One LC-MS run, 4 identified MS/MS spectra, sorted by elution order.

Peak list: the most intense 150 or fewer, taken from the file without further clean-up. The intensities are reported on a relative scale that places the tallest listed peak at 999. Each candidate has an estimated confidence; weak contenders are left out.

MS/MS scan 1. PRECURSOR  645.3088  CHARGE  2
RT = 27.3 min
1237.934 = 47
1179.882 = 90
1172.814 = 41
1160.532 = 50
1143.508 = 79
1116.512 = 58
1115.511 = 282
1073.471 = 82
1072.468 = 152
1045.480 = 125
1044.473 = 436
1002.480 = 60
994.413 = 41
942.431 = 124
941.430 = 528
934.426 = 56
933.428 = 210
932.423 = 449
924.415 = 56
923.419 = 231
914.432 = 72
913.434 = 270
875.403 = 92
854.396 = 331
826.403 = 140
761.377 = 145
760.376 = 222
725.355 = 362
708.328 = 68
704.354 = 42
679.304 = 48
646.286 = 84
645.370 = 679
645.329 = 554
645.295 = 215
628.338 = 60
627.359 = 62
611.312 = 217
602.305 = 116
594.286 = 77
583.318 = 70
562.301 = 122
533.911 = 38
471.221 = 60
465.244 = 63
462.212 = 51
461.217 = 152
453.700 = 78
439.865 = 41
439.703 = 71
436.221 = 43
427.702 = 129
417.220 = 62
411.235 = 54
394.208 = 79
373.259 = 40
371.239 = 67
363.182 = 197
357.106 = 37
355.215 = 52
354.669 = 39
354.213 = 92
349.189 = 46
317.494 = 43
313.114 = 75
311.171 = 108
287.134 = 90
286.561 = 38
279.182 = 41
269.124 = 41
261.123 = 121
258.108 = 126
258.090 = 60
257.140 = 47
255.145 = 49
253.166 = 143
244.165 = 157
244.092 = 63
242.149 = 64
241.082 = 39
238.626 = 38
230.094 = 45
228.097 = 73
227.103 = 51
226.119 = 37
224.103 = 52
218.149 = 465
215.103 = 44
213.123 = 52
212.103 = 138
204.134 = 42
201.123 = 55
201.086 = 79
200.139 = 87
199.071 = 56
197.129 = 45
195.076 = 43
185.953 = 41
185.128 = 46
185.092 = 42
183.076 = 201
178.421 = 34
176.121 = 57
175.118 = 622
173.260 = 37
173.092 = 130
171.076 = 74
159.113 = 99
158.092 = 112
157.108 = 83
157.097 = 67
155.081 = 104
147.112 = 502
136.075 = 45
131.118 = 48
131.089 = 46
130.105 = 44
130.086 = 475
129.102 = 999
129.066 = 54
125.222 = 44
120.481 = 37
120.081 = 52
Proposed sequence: [Delta:H(2)C(2)]-LRDAENESMAK (prob. 0.85)
Modifications: an acetaldehyde adduct on the N-terminus
Calculated mass: 1288.6082 Da
Matched intensity: 47%
Species: Homo sapiens
Ions assigned:
147.112	y1
218.149	y2
349.189	y3
436.221	y4
679.304	y6
994.413	y9
411.235	b3
611.312	b5
725.355	b6
363.182	b6²⁺
854.396	b7
427.702	b7²⁺
941.430	b8
471.221	b8²⁺
1072.468	b9
1143.508	b10
129.102	y1-H2O
130.086	y1-NH3
200.139	y2-H2O
201.123	y2-NH3
279.182	b2-NH3
394.208	b3-NH3
465.244	b4-NH3
594.286	b5-NH3
708.328	b6-NH3
354.669	b6-NH3²⁺
923.419	b8-H2O
462.212	b8-H2O²⁺
583.318	a5
826.403	a7
913.434	a8
1044.473	a9
1115.511	a10
130.105	y1-H2O isotope
131.089	y1-NH3 isotope
914.432	a8 isotope
924.415	b8-H2O isotope
942.431	b8 isotope
1045.480	a9 isotope
1073.471	b9 isotope
1116.512	a10 isotope

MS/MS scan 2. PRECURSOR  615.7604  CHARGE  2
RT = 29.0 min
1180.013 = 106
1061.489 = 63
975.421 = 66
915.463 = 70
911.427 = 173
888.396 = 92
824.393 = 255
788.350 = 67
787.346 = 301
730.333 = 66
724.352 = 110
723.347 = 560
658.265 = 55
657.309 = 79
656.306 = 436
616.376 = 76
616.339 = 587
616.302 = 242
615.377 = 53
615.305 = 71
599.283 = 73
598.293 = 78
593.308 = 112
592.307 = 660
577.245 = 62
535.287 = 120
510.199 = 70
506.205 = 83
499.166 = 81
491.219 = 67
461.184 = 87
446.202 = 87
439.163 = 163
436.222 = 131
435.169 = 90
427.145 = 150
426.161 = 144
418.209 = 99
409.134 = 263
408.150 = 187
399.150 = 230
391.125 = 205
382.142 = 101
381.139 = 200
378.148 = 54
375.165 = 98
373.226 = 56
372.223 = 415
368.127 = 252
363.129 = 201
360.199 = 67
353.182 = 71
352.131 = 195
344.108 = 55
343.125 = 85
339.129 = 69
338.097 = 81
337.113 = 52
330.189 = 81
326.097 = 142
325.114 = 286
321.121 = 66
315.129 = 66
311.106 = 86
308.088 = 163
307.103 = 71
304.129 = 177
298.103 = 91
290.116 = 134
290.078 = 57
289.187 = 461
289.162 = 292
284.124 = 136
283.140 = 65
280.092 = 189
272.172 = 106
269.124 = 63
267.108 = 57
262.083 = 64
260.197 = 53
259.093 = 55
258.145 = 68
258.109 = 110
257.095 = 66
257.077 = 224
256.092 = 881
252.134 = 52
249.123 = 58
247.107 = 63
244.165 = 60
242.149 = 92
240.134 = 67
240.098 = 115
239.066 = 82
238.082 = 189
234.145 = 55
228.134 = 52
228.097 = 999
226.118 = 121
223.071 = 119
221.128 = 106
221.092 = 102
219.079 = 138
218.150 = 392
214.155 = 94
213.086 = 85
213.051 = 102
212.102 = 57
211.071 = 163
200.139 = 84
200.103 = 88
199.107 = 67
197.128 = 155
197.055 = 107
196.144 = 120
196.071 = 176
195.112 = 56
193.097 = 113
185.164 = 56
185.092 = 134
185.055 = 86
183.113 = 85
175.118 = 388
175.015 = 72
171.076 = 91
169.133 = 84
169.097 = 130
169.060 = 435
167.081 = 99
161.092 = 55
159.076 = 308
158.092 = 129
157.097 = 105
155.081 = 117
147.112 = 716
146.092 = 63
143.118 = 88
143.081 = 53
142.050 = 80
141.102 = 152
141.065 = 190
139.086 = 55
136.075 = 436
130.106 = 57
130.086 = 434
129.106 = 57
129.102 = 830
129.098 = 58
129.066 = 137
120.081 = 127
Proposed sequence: [Delta:H(2)C(2)]-DNSTMGYM[Oxidation]AAK (prob. 0.85)
Modifications: an acetaldehyde adduct on the N-terminus and oxidation on M8
Calculated mass: 1229.5057 Da
Matched intensity: 48%
Species: Homo sapiens
Ions assigned:
147.112	y1
218.150	y2
289.187	y3
436.222	y4
599.283	y5
656.306	y6
787.346	y7
888.396	y8
975.421	y9
142.050	b1
256.092	b2
343.125	b3
129.102	y1-H2O
130.086	y1-NH3
200.139	y2-H2O
372.223	y4-CH4SO
418.209	y4-H2O
535.287	y5-CH4SO
592.307	y6-CH4SO
723.347	y7-CH4SO
824.393	y8-CH4SO
911.427	y9-CH4SO
238.082	b2-H2O
239.066	b2-NH3
325.114	b3-H2O
326.097	b3-NH3
426.161	b4-H2O
427.145	b4-NH3
228.097	a2
315.129	a3
290.116	internal TMG
352.131	internal MGY
368.127	internal GYM[Oxidation]
382.142	internal YM[Oxidation]A
439.163	internal GYM[Oxidation]A
499.166	internal MGYM[Oxidation]
136.075	immonium Y
130.106	y1-H2O isotope
257.095	b2 isotope
373.226	y4-CH4SO isotope
593.308	y6-CH4SO isotope
657.309	y6 isotope
724.352	y7-CH4SO isotope
788.350	y7 isotope

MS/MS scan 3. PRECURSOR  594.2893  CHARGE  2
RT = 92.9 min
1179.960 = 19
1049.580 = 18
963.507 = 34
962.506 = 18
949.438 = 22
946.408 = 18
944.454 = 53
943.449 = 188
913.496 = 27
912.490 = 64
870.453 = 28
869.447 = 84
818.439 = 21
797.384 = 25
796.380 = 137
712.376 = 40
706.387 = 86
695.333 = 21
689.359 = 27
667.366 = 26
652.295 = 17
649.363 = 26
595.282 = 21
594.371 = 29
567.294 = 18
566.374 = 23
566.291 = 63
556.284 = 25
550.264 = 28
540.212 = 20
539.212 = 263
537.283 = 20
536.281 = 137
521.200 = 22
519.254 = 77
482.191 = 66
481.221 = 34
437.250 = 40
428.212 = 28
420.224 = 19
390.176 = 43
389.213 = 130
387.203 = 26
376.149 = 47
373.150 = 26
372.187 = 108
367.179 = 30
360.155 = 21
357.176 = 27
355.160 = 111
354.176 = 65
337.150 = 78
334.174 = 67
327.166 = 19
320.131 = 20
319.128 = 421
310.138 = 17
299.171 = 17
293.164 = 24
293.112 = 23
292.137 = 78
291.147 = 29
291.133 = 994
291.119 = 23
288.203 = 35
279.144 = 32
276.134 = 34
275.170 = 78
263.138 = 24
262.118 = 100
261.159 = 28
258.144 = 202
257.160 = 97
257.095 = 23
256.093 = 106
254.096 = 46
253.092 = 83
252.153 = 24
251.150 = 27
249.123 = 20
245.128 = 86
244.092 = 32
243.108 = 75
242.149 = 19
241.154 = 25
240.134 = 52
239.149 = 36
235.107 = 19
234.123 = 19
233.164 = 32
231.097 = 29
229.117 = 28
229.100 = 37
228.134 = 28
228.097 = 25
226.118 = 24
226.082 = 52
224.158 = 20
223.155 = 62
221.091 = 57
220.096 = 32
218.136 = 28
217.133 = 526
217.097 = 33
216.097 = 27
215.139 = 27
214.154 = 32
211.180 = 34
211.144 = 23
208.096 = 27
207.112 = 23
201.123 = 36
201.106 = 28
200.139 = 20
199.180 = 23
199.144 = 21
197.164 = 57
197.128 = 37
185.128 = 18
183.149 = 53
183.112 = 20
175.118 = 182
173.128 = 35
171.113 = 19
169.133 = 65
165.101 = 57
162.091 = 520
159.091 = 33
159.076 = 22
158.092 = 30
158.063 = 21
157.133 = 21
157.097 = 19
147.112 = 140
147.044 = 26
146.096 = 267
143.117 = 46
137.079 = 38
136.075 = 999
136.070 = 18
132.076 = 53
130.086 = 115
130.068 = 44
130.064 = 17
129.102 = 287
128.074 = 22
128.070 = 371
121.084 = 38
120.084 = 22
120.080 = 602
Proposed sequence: [Delta:H(2)C(2)]-YEYGIFNQK (prob. 0.90)
Modifications: an acetaldehyde adduct on the N-terminus
Calculated mass: 1186.5659 Da
Matched intensity: 55%
Species: Homo sapiens
Ions assigned:
147.112	y1
275.170	y2
389.213	y3
536.281	y4
649.363	y5
706.387	y6
869.447	y7
319.128	b2
482.191	b3
539.212	b4
652.295	b5
129.102	y1-H2O
130.086	y1-NH3
257.160	y2-H2O
258.144	y2-NH3
372.187	y3-NH3
519.254	y4-NH3
689.359	y6-NH3
521.200	b4-H2O
162.091	a1
291.133	a2
143.117	internal GI-CO
171.113	internal GI
221.091	internal YG
233.164	internal IF-CO
234.123	internal FN-CO
243.108	internal NQ
261.159	internal IF
262.118	internal FN
293.112	internal EY
334.174	internal YGI
390.176	internal FNQ
120.080	immonium F
136.075	immonium Y
121.084	immonium F isotope
137.079	immonium Y isotope
292.137	a2 isotope
320.131	b2 isotope
537.283	y4 isotope
540.212	b4 isotope
870.453	y7 isotope

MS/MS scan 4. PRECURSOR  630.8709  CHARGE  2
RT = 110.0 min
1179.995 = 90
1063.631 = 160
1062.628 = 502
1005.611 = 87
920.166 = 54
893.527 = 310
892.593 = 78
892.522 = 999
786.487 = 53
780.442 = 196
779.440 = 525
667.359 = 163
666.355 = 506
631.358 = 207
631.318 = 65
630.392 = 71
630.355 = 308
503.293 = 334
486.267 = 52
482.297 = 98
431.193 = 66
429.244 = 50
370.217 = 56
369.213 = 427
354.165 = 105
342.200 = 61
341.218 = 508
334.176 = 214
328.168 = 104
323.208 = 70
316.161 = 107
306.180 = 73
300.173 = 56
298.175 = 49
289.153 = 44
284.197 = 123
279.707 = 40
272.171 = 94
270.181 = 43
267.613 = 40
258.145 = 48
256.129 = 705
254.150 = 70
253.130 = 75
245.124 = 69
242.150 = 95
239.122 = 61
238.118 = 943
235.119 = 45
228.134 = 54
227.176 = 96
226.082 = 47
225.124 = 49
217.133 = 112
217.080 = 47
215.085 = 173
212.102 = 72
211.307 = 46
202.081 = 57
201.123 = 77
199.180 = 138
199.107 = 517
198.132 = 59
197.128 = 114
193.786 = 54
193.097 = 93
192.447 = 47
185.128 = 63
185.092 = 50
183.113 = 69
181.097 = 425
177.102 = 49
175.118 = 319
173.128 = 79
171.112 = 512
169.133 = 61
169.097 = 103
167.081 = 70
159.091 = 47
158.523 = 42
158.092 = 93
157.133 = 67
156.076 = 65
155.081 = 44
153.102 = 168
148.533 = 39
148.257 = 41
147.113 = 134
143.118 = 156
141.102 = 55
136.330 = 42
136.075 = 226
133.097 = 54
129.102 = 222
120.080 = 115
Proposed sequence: [Delta:H(2)C(2)]-ATGILLYGLASR (prob. 0.85)
Modifications: an acetaldehyde adduct on the N-terminus
Calculated mass: 1259.7238 Da
Matched intensity: 67%
Species: Homo sapiens
Ions assigned:
175.118	y1
503.293	y5
666.355	y6
779.440	y7
892.522	y8
1005.611	y9
1062.628	y10
199.107	b2
256.129	b3
369.213	b4
482.297	b5
158.092	y1-NH3
245.124	y2-NH3
316.161	y3-NH3
429.244	y4-NH3
486.267	y5-NH3
181.097	b2-H2O
238.118	b3-H2O
171.112	a2
228.134	a3
341.218	a4
157.133	internal LA-CO
185.128	internal LA
199.180	internal IL-CO
227.176	internal IL
242.150	internal GLA
284.197	internal GIL
334.176	internal LYG
136.075	immonium Y
239.122	b3-H2O isotope
370.217	b4 isotope
667.359	y6 isotope
780.442	y7 isotope
893.527	y8 isotope
1063.631	y10 isotope

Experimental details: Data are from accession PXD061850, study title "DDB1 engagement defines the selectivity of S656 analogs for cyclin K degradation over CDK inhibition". The sample analysed here came from Homo sapiens. The sample: strain: OCI-AML5; material: cells. enzyme=trypsin. Instrument: Q Exactive HF; fragmentation: HCD.